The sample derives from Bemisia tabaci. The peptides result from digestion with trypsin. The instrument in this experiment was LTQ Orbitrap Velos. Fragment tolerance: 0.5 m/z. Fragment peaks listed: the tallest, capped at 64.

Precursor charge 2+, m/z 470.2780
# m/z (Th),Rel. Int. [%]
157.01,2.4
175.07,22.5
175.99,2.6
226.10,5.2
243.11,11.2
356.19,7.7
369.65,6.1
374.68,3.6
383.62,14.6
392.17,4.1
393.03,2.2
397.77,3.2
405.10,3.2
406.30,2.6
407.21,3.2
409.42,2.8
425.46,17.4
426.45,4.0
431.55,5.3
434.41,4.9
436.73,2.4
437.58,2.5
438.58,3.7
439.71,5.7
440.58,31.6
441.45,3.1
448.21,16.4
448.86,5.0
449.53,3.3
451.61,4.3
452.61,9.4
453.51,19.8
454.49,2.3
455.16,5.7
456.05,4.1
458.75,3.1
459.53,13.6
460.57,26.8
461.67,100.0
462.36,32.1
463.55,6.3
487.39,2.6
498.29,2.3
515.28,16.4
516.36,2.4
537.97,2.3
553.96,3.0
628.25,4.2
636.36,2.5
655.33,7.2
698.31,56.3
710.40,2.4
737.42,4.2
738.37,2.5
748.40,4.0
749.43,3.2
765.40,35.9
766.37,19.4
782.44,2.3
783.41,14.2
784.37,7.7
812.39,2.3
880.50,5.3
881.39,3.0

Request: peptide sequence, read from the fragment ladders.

The precursor's neutral mass is 938.541 Da, given m/z 470.2780 and charge 2+.

y ladder, read from the C-terminal end, beginning with water plus a proton (19.018):
y1 175.07: +156.05 = R
y? 655.33: +480.26 = an unassigned stretch
y? 783.41: +128.08 = K/Q
Remaining mass between the last y ion and MH+: 156.14 = R

b ladder, starting at 1.007 for a proton, read from the N-terminus:
b? 515.28: +514.27 = an unassigned stretch
b? 628.25: +112.97 = L/I
b? 765.40: +137.15 = H
Difference between MH+ less water and the last b ion: 156.14 = R

b 515.28 plus y 655.33 differs from the neutral mass plus two protons by 230.05 = a gap (could be D + D, or E + T, or M + V, in either order)

Together the steps give R(K/Q)[230.05]LHR, with each open stretch written as its mass. Any L could be I.

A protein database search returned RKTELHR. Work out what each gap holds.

- TE: calculated 230.090, observed 230.05
Calculated mass 938.541 Da; observed 938.541 Da.

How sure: confident
Ion assignments: 175.07 (y1), 407.21 (y3-H2O), 461.67 (precursor-H2O^2+), 498.29 (b4-NH3), 515.28 (b4), 516.36 (b4 isotope), 628.25 (b5), 655.33 (y5), 737.42 (a6), 748.40 (b6-NH3), 765.40 (b6), 783.41 (y6), 784.37 (y6 isotope)